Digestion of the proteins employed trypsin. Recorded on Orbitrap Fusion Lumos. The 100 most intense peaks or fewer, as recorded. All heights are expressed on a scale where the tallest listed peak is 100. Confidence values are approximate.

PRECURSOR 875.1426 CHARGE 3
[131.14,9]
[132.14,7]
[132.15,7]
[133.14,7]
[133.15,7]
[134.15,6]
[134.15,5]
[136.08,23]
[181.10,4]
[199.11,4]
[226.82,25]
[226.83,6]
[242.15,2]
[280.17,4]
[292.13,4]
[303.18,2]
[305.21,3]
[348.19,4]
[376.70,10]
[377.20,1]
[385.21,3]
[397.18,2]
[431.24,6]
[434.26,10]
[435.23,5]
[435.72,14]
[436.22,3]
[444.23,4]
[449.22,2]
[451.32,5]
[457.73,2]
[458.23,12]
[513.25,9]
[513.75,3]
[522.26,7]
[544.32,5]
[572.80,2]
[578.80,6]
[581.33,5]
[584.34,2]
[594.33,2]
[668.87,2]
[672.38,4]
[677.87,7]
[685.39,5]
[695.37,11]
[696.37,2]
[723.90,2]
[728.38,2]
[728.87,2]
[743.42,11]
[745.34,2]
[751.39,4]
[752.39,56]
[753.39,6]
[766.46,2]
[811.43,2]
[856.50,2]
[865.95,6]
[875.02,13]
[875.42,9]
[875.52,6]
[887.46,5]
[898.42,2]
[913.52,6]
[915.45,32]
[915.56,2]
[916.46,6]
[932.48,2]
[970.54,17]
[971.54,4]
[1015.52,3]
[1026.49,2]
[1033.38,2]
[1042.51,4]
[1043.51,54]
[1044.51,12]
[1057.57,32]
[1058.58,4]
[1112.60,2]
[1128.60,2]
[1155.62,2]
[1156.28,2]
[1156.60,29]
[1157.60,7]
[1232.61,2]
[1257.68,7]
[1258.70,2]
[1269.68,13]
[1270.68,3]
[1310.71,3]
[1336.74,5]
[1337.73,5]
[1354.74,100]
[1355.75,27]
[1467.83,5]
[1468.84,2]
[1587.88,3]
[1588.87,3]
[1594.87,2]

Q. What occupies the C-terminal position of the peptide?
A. It is arginine (R).

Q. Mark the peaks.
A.
303.18: y2
431.24: y3
544.32: y4
672.38: y5
743.42: y6
856.50: y7
913.52: y8
970.54: y9
1057.57: y10
1257.68: y12
1354.74: y13
677.87: y13 2+
1467.83: y14
434.26: b1
581.33: b2
695.37: b3
752.39: b4
915.45: b5
1043.51: b6
1156.60: b7
1269.68: b8
1336.74: y13-H2O
1337.73: y13-NH3
668.87: y13-H2O 2+
898.42: b5-NH3
1026.49: b6-NH3
887.46: a5
1015.52: a6
1128.60: a7
181.10: int(PT-H2O)
199.11: int(PT)
242.15: int(QI)
292.13: int(YQ)
385.21: int(PTVS)
136.08: imm. Y
305.21: whole tag
131.14: reporter ion
132.14: reporter ion
132.15: reporter ion
133.14: reporter ion
133.15: reporter ion
134.15: reporter ion
134.15: reporter ion
696.37: b3 M+1
753.39: b4 M+1
916.46: b5 M+1
971.54: y9 M+1
1044.51: b6 M+1
1058.58: y10 M+1
1157.60: b7 M+1
1270.68: b8 M+1
1355.75: y13 M+1
1468.84: y14 M+1

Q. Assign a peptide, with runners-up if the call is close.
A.
  [+304.2071]-EFNGYQIIPTVSGGLAQIQQR | high, 99%

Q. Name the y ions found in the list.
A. y2, y3, y4, y5, y6, y7, y8, y9, y10, y12, y13 and y14.

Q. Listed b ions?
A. b1, b2, b3, b4, b5, b6, b7 and b8.